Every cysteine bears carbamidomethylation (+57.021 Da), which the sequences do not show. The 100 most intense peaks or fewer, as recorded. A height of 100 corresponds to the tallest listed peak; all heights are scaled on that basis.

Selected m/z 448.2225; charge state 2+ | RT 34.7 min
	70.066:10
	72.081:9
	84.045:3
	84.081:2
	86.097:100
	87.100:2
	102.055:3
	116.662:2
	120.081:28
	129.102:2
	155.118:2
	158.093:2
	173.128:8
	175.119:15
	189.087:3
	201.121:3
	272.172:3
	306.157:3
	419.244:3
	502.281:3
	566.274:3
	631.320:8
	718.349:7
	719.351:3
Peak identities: 84.05 (imm. E-18), 86.10 (imm. L/I), 87.10 (imm. L/I iso1), 102.06 (imm. E), 158.09 (y1-17), 173.13 (a2), 175.12 (y1), 201.12 (b2), 306.16 (y2), 419.24 (y3), 566.27 (y4), 631.32 (y5-64), 718.35 (y6-64), 719.35 (y6-64 iso1)
Best hit: LSEM[+15.9949]IMR
Certainty: very strong, 99%
Chemical formula: C36H66N10O12S2; Calculated monoisotopic mass: 894.4303 Da; Precursor mass error: +0.2 ppm; Explained intensity: 72%; Neutral mass: 894.430 Da; Stretches of unproven order: L1-S2

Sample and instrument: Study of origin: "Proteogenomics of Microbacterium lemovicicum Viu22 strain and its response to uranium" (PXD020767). Species: Microbacterium sp. LEw-1055. The sample: strain: Viu22. Digestion of the proteins employed trypsin. Spectra were acquired on Q Exactive HF.